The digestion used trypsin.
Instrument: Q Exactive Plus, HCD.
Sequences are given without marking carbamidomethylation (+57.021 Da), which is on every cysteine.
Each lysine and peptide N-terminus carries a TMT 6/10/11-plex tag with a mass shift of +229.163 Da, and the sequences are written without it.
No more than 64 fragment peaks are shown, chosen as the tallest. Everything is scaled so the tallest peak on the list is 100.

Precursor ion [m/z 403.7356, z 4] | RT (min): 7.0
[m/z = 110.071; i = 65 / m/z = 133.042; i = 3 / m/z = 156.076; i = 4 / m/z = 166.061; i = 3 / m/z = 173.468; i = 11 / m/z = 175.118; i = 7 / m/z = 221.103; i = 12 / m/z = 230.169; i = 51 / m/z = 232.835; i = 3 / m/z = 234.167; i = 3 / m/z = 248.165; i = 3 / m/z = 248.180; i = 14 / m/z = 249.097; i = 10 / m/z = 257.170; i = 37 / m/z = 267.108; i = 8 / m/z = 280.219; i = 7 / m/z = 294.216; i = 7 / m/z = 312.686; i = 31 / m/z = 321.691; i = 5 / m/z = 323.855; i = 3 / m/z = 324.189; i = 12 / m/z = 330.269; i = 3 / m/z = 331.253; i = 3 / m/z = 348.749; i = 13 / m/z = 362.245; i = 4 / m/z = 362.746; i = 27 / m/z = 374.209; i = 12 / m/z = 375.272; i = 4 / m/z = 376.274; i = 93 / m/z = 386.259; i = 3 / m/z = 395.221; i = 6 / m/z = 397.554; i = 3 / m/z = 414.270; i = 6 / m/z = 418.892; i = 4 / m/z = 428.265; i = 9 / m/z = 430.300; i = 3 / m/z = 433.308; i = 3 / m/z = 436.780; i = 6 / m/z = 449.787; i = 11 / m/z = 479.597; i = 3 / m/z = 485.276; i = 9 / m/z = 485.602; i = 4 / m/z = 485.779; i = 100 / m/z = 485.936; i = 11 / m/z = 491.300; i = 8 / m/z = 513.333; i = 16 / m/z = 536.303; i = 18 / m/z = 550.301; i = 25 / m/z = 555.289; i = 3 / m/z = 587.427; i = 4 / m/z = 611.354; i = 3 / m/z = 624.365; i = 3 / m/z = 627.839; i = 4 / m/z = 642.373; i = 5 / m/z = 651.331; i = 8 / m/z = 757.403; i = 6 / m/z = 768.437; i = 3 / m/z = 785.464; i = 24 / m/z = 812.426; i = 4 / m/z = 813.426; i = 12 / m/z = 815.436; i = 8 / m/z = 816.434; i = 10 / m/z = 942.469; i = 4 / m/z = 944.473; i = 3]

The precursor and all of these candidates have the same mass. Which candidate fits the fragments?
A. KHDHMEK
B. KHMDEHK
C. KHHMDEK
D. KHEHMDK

Answer: B
Matched b and y ions per candidate: 4 for A, 13 for B, 4 for C and 5 for D.

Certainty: 99%
Peak annotations: 376.274 (y1) | 513.333 (y2) | 257.170 (y2++) | 642.373 (y3) | 321.691 (y3++) | 757.403 (y4) | 587.427 (b1) | 294.216 (b1++) | 362.746 (b2++) | 428.265 (b3++) | 485.779 (b4++) | 324.189 (b4+++) | 550.301 (b5++) | 624.365 (y3-H2O) | 312.686 (y3-H2O++) | 249.097 (internal-EH-H2O) | 267.108 (internal-EH) | 110.071 (immonium H) | 230.169 (intact tag)